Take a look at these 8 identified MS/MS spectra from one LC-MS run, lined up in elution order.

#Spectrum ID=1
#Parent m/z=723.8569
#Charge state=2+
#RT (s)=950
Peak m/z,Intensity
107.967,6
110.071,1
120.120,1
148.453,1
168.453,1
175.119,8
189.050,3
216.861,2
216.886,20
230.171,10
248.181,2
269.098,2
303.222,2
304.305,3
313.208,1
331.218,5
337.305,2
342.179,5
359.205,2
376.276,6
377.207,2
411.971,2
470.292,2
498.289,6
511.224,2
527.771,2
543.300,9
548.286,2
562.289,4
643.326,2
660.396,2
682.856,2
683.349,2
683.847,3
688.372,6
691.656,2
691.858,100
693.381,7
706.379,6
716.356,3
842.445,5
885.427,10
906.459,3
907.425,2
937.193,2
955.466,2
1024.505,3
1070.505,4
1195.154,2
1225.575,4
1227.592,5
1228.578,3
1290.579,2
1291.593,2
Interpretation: [+229.1629]-M[+15.9949]GQPGPGSMPSR, probability 90%
Modifications: a TMT 6/10/11-plex tag on the N-terminus and oxidation on M1 | Elemental formula: C56[13C]4H100N17[15N]O19S2 | Error: +2.4 ppm | Matched intensity: 53% | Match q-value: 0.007
Peaks accounted for: 175.119: y1; 359.205: y3; 885.427: y9; 1070.505: y11; 377.207: b1; 562.289: b3; 716.356: b5; 342.179: y3-NH3; 498.289: b3-CH4SO; 1024.505: b9-CH4SO; 691.858: prec-CH4SO^2; 230.171: cleaved tag

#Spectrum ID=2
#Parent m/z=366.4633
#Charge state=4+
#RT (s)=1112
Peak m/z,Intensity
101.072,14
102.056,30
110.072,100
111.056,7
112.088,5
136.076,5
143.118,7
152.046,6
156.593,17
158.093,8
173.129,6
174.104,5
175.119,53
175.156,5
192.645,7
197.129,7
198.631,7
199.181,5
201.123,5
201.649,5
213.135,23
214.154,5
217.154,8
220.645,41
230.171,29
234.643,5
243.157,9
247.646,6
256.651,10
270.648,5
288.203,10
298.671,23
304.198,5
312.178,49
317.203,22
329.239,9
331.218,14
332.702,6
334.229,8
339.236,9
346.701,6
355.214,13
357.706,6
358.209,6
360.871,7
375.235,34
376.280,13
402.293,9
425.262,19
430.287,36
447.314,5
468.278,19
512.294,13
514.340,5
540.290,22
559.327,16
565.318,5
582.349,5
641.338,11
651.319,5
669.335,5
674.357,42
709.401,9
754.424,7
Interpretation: [+229.1629]-THQLLEHSLR, probability 99%
Modifications: a TMT 6/10/11-plex tag on the N-terminus | Elemental formula: C61[13C]4H108N19[15N]O18 | Error: -1.0 ppm | Matched intensity: 45% | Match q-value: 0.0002
Peaks accounted for: 175.119: y1; 288.203: y2; 375.235: y3; 512.294: y4; 256.651: y4^2; 641.338: y5; 754.424: y6; 331.218: b1; 468.278: b2; 234.643: b2^2; 298.671: b3^2; 355.214: b4^2; 158.093: y1-NH3; 358.209: y3-NH3; 247.646: y4-H2O^2; 346.701: b4-NH3^2; 101.072: immonium Q; 102.056: immonium E; 110.072: immonium H; 112.088: immonium R-NH3; 230.171: cleaved tag

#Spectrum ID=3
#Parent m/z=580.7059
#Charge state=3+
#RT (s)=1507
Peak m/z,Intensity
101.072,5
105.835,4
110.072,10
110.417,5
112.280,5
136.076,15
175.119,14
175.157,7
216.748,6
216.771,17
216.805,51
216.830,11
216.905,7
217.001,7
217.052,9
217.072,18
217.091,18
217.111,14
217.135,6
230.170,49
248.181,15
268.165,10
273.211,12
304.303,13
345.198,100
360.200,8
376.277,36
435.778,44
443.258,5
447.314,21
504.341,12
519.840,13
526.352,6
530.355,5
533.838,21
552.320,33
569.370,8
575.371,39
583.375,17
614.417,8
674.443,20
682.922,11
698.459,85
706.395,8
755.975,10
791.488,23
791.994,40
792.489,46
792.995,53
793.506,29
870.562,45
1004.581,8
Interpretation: [+229.1629]-DPAK[+229.1629]PVVAQK[+229.1629], probability 99%
Modifications: a TMT 6/10/11-plex tag on the N-terminus, a TMT 6/10/11-plex tag on K4 and a TMT 6/10/11-plex tag on K10 | Elemental formula: C71[13C]12H141N16[15N]3O20 | Error: +2.6 ppm | Matched intensity: 46% | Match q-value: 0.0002
Peaks accounted for: 376.277: y1; 504.341: y2; 575.371: y3; 674.443: y4; 614.417: y7^2; 698.459: y9^2; 345.198: b1; 870.562: b4; 435.778: b4^2; 533.838: b6^2; 583.375: b7^2; 682.922: b9^2; 101.072: immonium Q; 230.170: cleaved tag

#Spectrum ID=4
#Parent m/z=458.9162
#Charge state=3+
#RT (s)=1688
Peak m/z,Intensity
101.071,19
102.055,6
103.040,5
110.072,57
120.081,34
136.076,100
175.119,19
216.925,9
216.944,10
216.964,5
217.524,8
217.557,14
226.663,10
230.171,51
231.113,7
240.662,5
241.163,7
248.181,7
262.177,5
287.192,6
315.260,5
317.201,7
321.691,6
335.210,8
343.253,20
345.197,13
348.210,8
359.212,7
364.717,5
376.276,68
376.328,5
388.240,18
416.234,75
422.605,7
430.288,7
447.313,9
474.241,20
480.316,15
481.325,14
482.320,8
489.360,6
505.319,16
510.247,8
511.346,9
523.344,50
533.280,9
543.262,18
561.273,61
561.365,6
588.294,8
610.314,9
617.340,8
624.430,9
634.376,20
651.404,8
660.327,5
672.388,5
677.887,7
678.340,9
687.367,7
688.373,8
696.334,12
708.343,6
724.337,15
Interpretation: [+229.1629]-DESYQFK[+229.1629], probability 99%
Modifications: a TMT 6/10/11-plex tag on the N-terminus and a TMT 6/10/11-plex tag on K7 | Elemental formula: C57[13C]8H97N11[15N]2O19 | Error: +2.5 ppm | Matched intensity: 49% | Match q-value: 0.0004
Peaks accounted for: 376.276: y1; 523.344: y2; 262.177: y2^2; 651.404: y3; 345.197: b1; 474.241: b2; 561.273: b3; 724.337: b4; 634.376: y3-NH3; 543.262: b3-H2O; 317.201: a1; 533.280: a3; 101.071: immonium Q; 102.055: immonium E; 120.081: immonium F; 136.076: immonium Y; 230.171: cleaved tag

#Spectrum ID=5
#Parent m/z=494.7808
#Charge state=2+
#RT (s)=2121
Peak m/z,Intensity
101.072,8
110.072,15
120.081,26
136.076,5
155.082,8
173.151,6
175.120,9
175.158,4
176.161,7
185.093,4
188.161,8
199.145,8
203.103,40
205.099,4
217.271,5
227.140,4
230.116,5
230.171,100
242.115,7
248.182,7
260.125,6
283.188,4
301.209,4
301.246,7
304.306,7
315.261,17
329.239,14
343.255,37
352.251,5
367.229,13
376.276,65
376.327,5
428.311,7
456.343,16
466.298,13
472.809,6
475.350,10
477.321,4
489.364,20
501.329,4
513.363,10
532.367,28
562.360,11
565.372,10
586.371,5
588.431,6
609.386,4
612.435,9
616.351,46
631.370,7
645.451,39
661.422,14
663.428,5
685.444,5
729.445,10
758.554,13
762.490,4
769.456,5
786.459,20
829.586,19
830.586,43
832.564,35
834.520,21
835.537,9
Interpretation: [+229.1629]-GTLDLGPS, probability 90%
Modifications: a TMT 6/10/11-plex tag on the N-terminus | Elemental formula: C40[13C]4H74N9[15N]O15 | Error: +3.1 ppm | Matched intensity: 26% | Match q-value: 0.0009
Peaks accounted for: 203.103: y2; 260.125: y3; 501.329: b3; 616.351: b4; 729.445: b5; 786.459: b6; 185.093: y2-H2O; 242.115: y3-H2O; 230.171: cleaved tag

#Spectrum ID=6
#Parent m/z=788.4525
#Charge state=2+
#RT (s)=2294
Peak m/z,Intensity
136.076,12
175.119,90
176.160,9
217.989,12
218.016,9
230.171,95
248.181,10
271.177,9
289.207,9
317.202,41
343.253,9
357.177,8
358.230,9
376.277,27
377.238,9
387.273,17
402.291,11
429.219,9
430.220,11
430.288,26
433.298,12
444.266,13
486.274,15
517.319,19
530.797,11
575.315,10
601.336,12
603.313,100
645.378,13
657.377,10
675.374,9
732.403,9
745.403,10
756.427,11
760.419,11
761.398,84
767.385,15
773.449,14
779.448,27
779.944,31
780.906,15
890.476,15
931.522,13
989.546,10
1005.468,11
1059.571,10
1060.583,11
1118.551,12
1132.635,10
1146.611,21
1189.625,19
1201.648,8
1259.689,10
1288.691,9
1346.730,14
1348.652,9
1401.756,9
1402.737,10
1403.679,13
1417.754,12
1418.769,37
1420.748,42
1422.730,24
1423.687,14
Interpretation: [+229.1629]-SLSQSASVAEVLR, probability 99%
Modifications: a TMT 6/10/11-plex tag on the N-terminus | Elemental formula: C64[13C]4H119N18[15N]O23 | Error: +4.7 ppm | Matched intensity: 44% | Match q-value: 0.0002
Peaks accounted for: 175.119: y1; 387.273: y3; 773.449: y7; 931.522: y9; 1059.571: y10; 1146.611: y11; 1259.689: y12; 317.202: b1; 430.288: b2; 517.319: b3; 645.378: b4; 732.403: b5; 890.476: b7; 989.546: b8; 1060.583: b9; 1189.625: b10; 1288.691: b11; 271.177: y2-NH3; 756.427: y7-NH3; 289.207: a1; 402.291: a2; 779.448: prec-H2O^2; 779.944: prec-NH3^2; 230.171: cleaved tag

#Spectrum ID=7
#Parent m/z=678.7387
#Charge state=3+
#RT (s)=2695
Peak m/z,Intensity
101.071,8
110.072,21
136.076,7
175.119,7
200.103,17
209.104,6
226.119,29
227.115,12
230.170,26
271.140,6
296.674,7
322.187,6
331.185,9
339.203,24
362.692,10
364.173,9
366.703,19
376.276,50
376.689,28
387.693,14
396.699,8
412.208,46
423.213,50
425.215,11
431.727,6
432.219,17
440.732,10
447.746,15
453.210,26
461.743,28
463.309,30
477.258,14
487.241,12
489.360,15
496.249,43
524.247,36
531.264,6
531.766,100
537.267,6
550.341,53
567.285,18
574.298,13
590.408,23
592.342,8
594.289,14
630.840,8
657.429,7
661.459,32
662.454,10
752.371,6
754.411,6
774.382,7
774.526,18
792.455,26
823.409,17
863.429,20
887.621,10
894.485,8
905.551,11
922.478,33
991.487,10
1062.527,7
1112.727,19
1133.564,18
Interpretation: [+229.1629]-AGPHC[+57.0215]AVPQLIATLK[+229.1629], probability 99%
Modifications: a TMT 6/10/11-plex tag on the N-terminus, carbamidomethylation on C5 and a TMT 6/10/11-plex tag on K15 | Elemental formula: C86[13C]8H158N22[15N]2O23S | Error: +4.0 ppm | Matched intensity: 35% | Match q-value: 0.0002
Peaks accounted for: 376.276: y1; 489.360: y2; 590.408: y3; 774.526: y5; 887.621: y6; 1112.727: y8; 592.342: b4; 296.674: b4^2; 752.371: b5; 376.689: b5^2; 823.409: b6; 412.208: b6^2; 922.478: b7; 461.743: b7^2; 574.298: b9^2; 630.840: b10^2; 894.485: a7; 339.203: int. PQL; 101.071: immonium Q; 110.072: immonium H; 230.170: cleaved tag

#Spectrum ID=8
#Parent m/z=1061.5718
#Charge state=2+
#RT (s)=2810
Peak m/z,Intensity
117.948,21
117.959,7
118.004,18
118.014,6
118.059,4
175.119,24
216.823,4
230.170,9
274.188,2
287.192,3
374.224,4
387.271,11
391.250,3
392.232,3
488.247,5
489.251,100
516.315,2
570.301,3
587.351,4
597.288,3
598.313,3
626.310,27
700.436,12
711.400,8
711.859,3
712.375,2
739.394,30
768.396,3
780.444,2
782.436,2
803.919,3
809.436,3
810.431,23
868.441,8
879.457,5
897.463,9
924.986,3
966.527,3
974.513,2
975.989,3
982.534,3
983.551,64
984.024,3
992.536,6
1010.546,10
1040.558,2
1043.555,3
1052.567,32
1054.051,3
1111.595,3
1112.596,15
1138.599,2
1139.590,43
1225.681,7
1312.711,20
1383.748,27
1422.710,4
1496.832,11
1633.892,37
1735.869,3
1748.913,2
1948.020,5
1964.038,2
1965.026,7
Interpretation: [+229.1629]-GSDHLASLEPGELAELVR, probability 99%
Modifications: a TMT 6/10/11-plex tag on the N-terminus | Elemental formula: C89[13C]4H153N24[15N]O31 | Error: +1.0 ppm | Matched intensity: 85% | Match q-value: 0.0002
Peaks accounted for: 175.119: y1; 274.188: y2; 387.271: y3; 516.315: y4; 587.351: y5; 700.436: y6; 983.551: y9; 1112.596: y10; 1225.681: y11; 1312.711: y12; 1383.748: y13; 1496.832: y14; 1633.892: y15; 1748.913: y16; 287.192: b1; 374.224: b2; 489.251: b3; 626.310: b4; 739.394: b5; 810.431: b6; 897.463: b7; 1010.546: b8; 1139.590: b9; 570.301: b9^2; 1422.710: b12; 711.859: b12^2; 768.396: b13^2; 803.919: b14^2; 1735.869: b15; 868.441: b15^2; 924.986: b16^2; 1948.020: b17; 974.513: b17^2; 966.527: y9-NH3; 879.457: b7-H2O; 992.536: b8-H2O; 598.313: a4; 711.400: a5; 782.436: a6; 1111.595: a9; 1052.567: prec-H2O^2; 597.288: int. PGELAE; 230.170: cleaved tag

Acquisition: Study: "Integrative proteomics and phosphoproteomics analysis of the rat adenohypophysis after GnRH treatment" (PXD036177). Sample: Rattus norvegicus. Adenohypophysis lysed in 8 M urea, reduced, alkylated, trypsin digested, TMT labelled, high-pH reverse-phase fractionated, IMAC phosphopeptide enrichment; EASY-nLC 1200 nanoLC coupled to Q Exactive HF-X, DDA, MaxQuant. Protein cleavage by trypsin. Fragmented using HCD.